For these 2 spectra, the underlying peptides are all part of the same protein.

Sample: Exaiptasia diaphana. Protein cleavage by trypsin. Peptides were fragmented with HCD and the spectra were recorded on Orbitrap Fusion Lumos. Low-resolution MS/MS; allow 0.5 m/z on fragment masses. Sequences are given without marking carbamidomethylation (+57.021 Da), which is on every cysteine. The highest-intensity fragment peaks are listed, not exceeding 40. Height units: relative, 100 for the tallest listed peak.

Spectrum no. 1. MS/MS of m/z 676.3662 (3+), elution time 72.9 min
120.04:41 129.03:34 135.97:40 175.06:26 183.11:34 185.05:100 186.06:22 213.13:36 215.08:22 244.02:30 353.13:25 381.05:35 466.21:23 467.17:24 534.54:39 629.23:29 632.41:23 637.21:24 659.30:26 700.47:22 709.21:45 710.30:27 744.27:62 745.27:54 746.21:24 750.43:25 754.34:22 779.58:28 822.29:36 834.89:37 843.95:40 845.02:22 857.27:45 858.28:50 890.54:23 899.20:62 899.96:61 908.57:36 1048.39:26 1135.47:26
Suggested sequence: VLQEGDLHSLLITEGQFK
How sure: 0.99
Fragment annotation:
709.21 → y6
822.29 → y7
1048.39 → y9
1135.47 → y10
637.21 → y11(2+)
779.58 → y14(2+)
843.95 → y15(2+)
213.13 → b2
129.03 → y1-18
185.05 → a2
120.04 → F immonium

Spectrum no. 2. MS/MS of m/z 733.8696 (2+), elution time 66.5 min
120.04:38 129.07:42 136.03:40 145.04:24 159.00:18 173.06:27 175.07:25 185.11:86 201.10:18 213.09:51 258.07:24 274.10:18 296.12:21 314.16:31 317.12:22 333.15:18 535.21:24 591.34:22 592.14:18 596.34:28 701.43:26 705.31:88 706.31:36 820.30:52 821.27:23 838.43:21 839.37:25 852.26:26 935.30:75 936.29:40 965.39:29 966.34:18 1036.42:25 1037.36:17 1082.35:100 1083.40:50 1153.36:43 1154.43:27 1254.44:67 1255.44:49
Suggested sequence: IVTAFDDGICSLR
How sure: 0.99
Fragment annotation:
175.07 → y1
535.21 → y4
705.31 → y6
820.30 → y7
935.30 → y8
1082.35 → y9
1153.36 → y10
1254.44 → y11
213.09 → b2
314.16 → b3
296.12 → b3-18
185.11 → a2
120.04 → F immonium
706.31 → y6 isotope
821.27 → y7 isotope
936.29 → y8 isotope
1083.40 → y9 isotope
1154.43 → y10 isotope
1255.44 → y11 isotope

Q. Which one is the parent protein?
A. non-specific serine/threonine protein kinase (A0A913YCT5).